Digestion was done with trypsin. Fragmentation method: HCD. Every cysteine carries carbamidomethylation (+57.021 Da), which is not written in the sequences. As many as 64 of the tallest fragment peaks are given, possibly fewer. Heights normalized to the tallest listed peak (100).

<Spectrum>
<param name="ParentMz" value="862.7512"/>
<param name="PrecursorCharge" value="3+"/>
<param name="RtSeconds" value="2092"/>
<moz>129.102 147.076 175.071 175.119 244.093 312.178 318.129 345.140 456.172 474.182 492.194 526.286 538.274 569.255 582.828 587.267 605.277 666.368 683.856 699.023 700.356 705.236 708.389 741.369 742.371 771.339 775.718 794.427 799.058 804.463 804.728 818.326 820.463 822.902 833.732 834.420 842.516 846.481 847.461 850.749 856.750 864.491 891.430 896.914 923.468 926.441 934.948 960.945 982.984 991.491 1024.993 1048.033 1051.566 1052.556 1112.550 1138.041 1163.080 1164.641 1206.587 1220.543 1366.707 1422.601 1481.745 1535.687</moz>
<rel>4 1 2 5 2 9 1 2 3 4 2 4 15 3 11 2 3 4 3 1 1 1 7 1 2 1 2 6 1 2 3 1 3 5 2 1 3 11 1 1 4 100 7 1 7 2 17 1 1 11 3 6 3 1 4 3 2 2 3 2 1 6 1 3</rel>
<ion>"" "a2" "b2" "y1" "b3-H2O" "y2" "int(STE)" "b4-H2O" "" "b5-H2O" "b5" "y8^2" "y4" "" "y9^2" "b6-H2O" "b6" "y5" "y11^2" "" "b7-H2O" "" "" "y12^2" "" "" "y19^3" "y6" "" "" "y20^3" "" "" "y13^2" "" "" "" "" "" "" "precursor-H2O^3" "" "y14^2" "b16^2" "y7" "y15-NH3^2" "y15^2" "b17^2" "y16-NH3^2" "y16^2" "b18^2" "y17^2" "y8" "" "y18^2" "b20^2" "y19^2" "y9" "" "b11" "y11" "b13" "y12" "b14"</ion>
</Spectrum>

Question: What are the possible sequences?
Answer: SSSTELLSHYDSDIKEQKPEHR
Confidence: 99%